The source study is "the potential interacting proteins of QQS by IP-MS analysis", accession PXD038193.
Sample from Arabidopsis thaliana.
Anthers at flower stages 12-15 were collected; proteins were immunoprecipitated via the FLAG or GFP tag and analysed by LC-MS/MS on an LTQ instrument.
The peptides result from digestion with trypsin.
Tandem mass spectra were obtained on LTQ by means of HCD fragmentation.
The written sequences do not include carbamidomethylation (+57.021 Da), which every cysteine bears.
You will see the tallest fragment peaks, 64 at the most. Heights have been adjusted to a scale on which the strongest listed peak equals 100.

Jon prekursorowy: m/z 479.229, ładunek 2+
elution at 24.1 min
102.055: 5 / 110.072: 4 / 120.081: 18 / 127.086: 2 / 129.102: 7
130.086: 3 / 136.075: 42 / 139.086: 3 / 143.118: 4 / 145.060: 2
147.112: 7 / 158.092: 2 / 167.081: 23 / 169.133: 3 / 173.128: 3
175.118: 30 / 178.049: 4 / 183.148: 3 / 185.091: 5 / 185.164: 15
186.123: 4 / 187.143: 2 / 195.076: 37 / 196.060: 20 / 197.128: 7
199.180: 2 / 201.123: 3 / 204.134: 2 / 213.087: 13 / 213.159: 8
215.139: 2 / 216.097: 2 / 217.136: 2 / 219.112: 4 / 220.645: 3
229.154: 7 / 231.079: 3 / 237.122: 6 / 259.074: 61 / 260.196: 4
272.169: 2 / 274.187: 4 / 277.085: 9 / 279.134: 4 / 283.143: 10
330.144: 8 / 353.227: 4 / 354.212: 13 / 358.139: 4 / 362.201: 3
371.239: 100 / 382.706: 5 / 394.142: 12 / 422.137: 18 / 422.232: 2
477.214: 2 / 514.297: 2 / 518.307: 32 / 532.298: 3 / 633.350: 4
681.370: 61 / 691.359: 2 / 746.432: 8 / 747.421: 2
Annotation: 102.055 is a1 | 120.081 is F immonium | 136.075 is Y immonium | 158.092 is y1-NH3 | 169.133 is internal PV-CO | 175.118 is y1 | 197.128 is internal PV | 213.087 is b2-CH4SO | 259.074 is b2-H2O | 274.187 is y2 | 277.085 is b2 | 353.227 is y3-H2O | 354.212 is y3-NH3 | 371.239 is y3 | 422.137 is b3-H2O | 518.307 is y4 | 681.370 is y5
Top hit: EM[Oxidation]YFPVR
Match confidence: near certain
Other possibilities: none found
Modified residues: oxidation on M2
Molecular formula: C44H64N10O12S
Intensity explained: 61%
Neutral mass: 956.443 Da
Order taken from the database: E1-M2